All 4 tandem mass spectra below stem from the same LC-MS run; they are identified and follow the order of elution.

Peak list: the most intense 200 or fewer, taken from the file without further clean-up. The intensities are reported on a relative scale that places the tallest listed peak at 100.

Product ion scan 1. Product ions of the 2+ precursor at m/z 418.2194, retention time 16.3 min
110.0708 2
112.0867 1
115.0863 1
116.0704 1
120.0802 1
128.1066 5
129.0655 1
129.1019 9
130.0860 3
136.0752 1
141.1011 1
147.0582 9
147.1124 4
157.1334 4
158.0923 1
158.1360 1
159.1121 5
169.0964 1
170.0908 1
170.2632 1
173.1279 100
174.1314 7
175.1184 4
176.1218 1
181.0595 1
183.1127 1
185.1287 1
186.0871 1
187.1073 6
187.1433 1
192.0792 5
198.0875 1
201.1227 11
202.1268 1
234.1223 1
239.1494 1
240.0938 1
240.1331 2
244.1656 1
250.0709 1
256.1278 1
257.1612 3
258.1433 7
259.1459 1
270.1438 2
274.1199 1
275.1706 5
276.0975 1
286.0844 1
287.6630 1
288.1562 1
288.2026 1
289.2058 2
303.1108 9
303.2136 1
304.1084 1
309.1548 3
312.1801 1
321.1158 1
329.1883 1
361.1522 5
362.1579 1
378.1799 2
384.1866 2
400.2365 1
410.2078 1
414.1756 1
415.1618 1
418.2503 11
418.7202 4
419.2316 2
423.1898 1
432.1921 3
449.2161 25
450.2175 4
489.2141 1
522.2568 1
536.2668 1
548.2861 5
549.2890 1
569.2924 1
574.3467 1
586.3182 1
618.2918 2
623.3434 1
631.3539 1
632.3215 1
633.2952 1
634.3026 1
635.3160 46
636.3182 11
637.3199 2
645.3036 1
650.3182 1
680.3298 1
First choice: SISVC[+71.0371]QK (90%)
Annotation:
147.1124 → y1
275.1706 → y2
449.2161 → y3
548.2861 → y4
635.3160 → y5
201.1227 → b2
288.1562 → b3
129.1019 → y1-H2O
130.0860 → y1-NH3
257.1612 → y2-H2O
258.1433 → y2-NH3
432.1921 → y3-NH3
618.2918 → y5-NH3
309.1548 → y5-H2O²⁺
183.1127 → b2-H2O
270.1438 → b3-H2O
173.1279 → a2
159.1121 → int SV-CO
169.0964 → int SV-H2O
187.1073 → int SV
274.1199 → int VC[+71.0371]
303.1108 → int C[+71.0371]Q
361.1522 → int SVC[+71.0371]
489.2141 → int SVC[+71.0371]Q
174.1314 → a2 iso1
202.1268 → b2 iso1
259.1459 → y2-NH3 iso1
362.1579 → int SVC[+71.0371] iso1
450.2175 → y3 iso1
549.2890 → y4 iso1
636.3182 → y5 iso1
637.3199 → y5 iso2

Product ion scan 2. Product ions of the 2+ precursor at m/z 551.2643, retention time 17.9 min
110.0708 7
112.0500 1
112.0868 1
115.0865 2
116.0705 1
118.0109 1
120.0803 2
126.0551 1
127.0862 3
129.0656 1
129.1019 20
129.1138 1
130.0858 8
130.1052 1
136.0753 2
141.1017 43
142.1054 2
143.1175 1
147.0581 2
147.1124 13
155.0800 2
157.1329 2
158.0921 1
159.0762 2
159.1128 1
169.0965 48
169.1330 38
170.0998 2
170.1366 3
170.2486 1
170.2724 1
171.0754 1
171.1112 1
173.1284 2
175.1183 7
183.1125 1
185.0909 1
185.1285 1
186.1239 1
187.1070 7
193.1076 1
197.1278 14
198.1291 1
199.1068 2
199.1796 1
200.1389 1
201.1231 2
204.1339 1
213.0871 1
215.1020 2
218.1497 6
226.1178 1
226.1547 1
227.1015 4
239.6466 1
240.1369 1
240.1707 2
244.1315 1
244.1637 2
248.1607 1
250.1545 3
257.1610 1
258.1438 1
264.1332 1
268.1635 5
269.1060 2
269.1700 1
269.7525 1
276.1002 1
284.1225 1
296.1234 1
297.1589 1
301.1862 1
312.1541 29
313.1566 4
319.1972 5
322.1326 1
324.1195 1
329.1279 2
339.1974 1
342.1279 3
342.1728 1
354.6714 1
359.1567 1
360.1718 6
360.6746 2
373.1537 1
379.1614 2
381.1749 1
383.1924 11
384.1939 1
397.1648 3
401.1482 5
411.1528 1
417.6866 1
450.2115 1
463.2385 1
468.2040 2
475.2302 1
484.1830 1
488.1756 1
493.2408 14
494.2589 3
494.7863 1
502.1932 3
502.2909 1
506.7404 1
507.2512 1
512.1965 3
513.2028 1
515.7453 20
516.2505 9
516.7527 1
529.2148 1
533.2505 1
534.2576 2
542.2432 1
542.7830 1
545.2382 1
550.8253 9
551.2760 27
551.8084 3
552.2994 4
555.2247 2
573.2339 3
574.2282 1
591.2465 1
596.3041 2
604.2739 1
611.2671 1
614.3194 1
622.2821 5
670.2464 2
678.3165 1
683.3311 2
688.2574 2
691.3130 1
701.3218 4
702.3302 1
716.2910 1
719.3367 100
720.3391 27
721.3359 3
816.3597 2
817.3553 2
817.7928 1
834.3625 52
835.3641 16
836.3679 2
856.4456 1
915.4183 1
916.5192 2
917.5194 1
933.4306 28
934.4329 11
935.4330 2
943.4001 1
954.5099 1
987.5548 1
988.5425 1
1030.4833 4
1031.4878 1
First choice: APVDPEC[+71.0371]TAK (90%)
Annotation:
147.1124 → y1
218.1497 → y2
319.1972 → y3
493.2408 → y4
622.2821 → y5
719.3367 → y6
360.1718 → y6²⁺
834.3625 → y7
417.6866 → y7²⁺
933.4306 → y8
1030.4833 → y9
515.7453 → y9²⁺
169.0965 → b2
268.1635 → b3
383.1924 → b4
129.1019 → y1-H2O
130.0858 → y1-NH3
200.1389 → y2-H2O
201.1231 → y2-NH3
301.1862 → y3-H2O
475.2302 → y4-H2O
604.2739 → y5-H2O
701.3218 → y6-H2O
816.3597 → y7-H2O
915.4183 → y8-H2O
506.7404 → y9-H2O²⁺
250.1545 → b3-H2O
141.1017 → a2
240.1707 → a3
169.1330 → int PV-CO
185.0909 → int DP-CO
187.1070 → int VD-CO
197.1278 → int PV
199.1068 → int PE-CO
213.0871 → int DP
215.1020 → int VD
227.1015 → int PE
276.1002 → int C[+71.0371]T
312.1541 → int PVD
324.1195 → int DPE-H2O
342.1279 → int DPE
401.1482 → int PEC[+71.0371]
502.1932 → int PEC[+71.0371]T
573.2339 → int PEC[+71.0371]TA
130.1052 → y1-H2O iso1
142.1054 → a2 iso1
170.0998 → b2 iso1
170.1366 → int PV-CO iso1
198.1291 → int PV iso1
269.1700 → b3 iso1
313.1566 → int PVD iso1
360.6746 → y6²⁺ iso1
384.1939 → b4 iso1
516.2505 → y9²⁺ iso1
516.7527 → y9²⁺ iso2
702.3302 → y6-H2O iso1
720.3391 → y6 iso1
721.3359 → y6 iso2
835.3641 → y7 iso1
836.3679 → y7 iso2
934.4329 → y8 iso1
935.4330 → y8 iso2
1031.4878 → y9 iso1

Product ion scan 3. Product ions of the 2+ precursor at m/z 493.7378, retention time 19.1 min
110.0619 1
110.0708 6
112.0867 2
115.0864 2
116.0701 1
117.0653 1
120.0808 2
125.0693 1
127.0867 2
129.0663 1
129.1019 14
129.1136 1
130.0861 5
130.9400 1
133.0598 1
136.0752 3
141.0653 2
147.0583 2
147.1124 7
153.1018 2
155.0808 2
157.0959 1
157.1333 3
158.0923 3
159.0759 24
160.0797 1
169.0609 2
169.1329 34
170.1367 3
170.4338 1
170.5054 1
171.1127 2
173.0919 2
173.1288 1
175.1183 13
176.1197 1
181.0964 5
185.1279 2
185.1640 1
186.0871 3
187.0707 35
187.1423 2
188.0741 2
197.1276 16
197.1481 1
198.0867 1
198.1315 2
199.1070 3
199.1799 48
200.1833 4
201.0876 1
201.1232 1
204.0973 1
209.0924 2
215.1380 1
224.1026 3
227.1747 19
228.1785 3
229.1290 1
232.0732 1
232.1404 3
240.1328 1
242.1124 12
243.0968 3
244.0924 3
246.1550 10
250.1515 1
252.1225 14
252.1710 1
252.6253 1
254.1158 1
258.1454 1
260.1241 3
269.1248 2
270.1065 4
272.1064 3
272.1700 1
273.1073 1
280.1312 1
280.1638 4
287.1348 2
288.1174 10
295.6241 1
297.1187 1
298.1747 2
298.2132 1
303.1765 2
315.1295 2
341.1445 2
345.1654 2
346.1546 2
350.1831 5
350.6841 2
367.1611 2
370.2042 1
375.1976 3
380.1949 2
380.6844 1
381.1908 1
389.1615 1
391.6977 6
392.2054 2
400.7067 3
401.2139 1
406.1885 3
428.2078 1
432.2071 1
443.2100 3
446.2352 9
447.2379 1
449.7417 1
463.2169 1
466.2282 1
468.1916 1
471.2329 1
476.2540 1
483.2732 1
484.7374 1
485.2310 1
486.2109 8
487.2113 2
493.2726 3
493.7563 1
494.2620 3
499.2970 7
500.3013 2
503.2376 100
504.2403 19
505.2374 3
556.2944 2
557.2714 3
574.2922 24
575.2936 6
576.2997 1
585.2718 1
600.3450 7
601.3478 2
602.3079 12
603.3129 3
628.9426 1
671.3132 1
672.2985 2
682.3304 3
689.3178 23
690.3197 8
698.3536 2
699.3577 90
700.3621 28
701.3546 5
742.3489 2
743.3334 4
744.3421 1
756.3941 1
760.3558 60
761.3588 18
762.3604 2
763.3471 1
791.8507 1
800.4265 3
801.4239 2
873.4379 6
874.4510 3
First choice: DATPVPC[+71.0371]GR (90%)
Annotation:
175.1183 → y1
232.1404 → y2
406.1885 → y3
503.2376 → y4
252.1225 → y4²⁺
602.3079 → y5
699.3577 → y6
350.1831 → y6²⁺
400.7067 → y7²⁺
187.0707 → b2
288.1174 → b3
158.0923 → y1-NH3
389.1615 → y3-NH3
485.2310 → y4-H2O
486.2109 → y4-NH3
682.3304 → y6-NH3
391.6977 → y7-H2O²⁺
169.0609 → b2-H2O
270.1065 → b3-H2O
367.1611 → b4-H2O
466.2282 → b5-H2O
159.0759 → a2
260.1241 → a3
484.7374 → prec-H2O²⁺
155.0808 → int AT-H2O
169.1329 → int PV-CO
171.1127 → int TP-CO
173.0919 → int AT
181.0964 → int TP-H2O
197.1276 → int PV
199.1070 → int TP
232.0732 → int C[+71.0371]G
272.1064 → int PC[+71.0371]
280.1638 → int TPV-H2O
298.1747 → int TPV
112.0867 → immonium R-NH3
129.1136 → immonium R
160.0797 → a2 iso1
170.1367 → int PV-CO iso1
176.1197 → y1 iso1
188.0741 → b2 iso1
198.1315 → int PV iso1
252.6253 → y4²⁺ iso1
273.1073 → int PC[+71.0371] iso1
350.6841 → y6²⁺ iso1
487.2113 → y4-NH3 iso1
504.2403 → y4 iso1
603.3129 → y5 iso1
700.3621 → y6 iso1
Apparently also in the isolation window: LLADQAEAR/2 at m/z 493.77, with b2 227.1747, y2 246.1550, b3 298.2132, y3 375.1976, y4 446.2352, y5 574.2922, y6 689.3178, y7 760.3558, y8 873.4379

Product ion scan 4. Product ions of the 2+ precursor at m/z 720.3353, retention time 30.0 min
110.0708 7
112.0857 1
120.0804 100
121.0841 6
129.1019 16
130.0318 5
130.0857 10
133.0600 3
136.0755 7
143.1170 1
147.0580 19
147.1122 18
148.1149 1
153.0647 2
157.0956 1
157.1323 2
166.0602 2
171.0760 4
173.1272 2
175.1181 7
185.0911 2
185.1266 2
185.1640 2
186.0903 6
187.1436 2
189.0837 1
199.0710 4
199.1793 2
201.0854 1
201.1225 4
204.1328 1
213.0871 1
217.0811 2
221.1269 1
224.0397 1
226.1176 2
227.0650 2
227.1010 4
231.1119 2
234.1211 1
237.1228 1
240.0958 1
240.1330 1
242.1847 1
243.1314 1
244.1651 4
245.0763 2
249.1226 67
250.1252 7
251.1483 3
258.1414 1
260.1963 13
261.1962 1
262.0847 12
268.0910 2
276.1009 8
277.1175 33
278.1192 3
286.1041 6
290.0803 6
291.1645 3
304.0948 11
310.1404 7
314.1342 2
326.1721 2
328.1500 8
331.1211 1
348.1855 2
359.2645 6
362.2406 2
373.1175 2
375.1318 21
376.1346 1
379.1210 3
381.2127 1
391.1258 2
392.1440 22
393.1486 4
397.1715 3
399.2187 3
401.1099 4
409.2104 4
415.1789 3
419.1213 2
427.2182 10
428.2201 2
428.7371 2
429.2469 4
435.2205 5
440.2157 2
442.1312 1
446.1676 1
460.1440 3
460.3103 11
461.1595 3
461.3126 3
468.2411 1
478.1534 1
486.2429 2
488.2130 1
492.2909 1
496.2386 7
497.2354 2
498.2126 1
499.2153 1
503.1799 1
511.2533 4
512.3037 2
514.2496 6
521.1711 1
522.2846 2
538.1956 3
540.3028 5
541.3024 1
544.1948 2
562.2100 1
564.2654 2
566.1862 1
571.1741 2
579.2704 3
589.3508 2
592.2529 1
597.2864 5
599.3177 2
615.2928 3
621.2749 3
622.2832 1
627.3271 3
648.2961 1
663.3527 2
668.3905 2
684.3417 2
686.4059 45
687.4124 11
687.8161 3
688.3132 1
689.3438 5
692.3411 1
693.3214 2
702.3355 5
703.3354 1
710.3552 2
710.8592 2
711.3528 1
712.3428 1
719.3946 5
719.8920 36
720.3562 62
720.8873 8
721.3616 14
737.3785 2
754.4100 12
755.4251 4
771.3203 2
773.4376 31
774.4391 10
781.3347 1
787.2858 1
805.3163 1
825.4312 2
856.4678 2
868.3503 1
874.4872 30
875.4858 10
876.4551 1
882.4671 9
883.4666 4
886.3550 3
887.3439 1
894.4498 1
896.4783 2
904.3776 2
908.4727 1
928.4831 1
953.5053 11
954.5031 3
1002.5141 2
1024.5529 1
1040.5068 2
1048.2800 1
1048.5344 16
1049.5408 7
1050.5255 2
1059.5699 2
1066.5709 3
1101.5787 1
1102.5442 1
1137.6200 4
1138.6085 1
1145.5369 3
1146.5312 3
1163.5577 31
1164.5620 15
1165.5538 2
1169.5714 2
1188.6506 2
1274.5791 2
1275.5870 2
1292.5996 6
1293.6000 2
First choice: FEDC[+71.0371]TSPETVIK (90%)
Annotation:
147.1122 → y1
260.1963 → y2
359.2645 → y3
460.3103 → y4
589.3508 → y5
686.4059 → y6
773.4376 → y7
874.4872 → y8
1048.5344 → y9
1163.5577 → y10
1292.5996 → y11
277.1175 → b2
392.1440 → b3
566.1862 → b4
129.1019 → y1-H2O
130.0857 → y1-NH3
242.1847 → y2-H2O
668.3905 → y6-H2O
755.4251 → y7-H2O
856.4678 → y8-H2O
428.7371 → y8-H2O²⁺
1145.5369 → y10-H2O
1274.5791 → y11-H2O
249.1226 → a2
538.1956 → a4
157.0956 → int SP-CO
173.1272 → int TV-CO
185.0911 → int SP
201.1225 → int TV
217.0811 → int ED-CO
227.0650 → int ED-H2O
227.1010 → int PE
245.0763 → int ED
262.0847 → int DC[+71.0371]-CO
276.1009 → int C[+71.0371]T
290.0803 → int DC[+71.0371]
310.1404 → int PET-H2O
314.1342 → int SPE
328.1500 → int PET
373.1175 → int DC[+71.0371]T-H2O
391.1258 → int DC[+71.0371]T
401.1099 → int EDC[+71.0371]-H2O
415.1789 → int TSPE
419.1213 → int EDC[+71.0371]
427.2182 → int PETV
540.3028 → int PETVI
120.0804 → immonium F
121.0841 → immonium F iso1
148.1149 → y1 iso1
250.1252 → a2 iso1
278.1192 → b2 iso1
393.1486 → b3 iso1
428.2201 → int PETV iso1
461.3126 → y4 iso1
541.3024 → int PETVI iso1
687.4124 → y6 iso1
774.4391 → y7 iso1
875.4858 → y8 iso1
1049.5408 → y9 iso1
1146.5312 → y10-H2O iso1
1164.5620 → y10 iso1
1275.5870 → y11-H2O iso1
1293.6000 → y11 iso1

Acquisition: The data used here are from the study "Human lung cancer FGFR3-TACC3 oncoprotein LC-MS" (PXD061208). Sample source (organism): Homo sapiens. RIPA lysis, anti-FLAG M2 bead immunoprecipitation, FASP trypsin digestion; nanoLC (C18, 60 min gradient) on Orbitrap Exploris 480 with FAIMS (-40/-60 V), DDA HCD, label-free. Recorded for this sample: strain: A549; material: cell lysate immunoprecipitate; genotype: FGFR3 overexpression; extract: anti-FLAG immunoprecipitation. Digestion: trypsin. Fragment spectra were generated by HCD and measured on Orbitrap Exploris 480.